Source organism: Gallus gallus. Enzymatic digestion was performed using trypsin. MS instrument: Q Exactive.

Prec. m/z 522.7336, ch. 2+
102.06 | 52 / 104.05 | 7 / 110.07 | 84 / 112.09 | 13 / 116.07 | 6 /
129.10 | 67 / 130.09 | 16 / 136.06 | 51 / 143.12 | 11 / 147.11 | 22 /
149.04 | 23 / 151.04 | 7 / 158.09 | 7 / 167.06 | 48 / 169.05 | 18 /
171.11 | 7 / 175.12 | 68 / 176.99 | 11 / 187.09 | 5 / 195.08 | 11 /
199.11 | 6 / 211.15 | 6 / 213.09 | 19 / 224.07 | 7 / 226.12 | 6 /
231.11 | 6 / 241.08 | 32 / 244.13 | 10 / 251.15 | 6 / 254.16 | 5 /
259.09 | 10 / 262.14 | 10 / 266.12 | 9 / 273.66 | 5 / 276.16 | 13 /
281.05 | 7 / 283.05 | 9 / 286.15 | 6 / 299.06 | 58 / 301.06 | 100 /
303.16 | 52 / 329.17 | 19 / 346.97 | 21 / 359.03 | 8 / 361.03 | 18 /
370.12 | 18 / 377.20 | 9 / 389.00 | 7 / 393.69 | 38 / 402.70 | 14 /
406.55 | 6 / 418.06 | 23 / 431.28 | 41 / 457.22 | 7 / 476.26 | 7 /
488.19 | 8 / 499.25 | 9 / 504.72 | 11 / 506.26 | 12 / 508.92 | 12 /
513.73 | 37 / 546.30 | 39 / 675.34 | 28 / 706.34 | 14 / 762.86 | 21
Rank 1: [-17.0265]-QEEEDKQR
Estimated probability: 99%
Mods: cyclisation to pyroglutamate on the N-terminus | Formula: C41H65N13O19 | Monoisotopic mass: 1043.4520 Da | Cleavages seen: 5 of 7 | Precursor neutral mass: 1043.453 Da
Annotation: {"y1+": 175.12, "y3+": 431.28, "y4+": 546.30, "y4++": 273.66, "y5+": 675.34, "y6++": 402.70, "b2+": 241.08, "b3+": 370.12, "y1-NH3+": 158.09, "y2-NH3+": 286.15, "y5-H2O++": 329.17, "y6-H2O++": 393.69, "a2+": 213.09, "parent-H2O++": 513.73, "Imm-E": 102.06, "Imm-R-NH3": 112.09}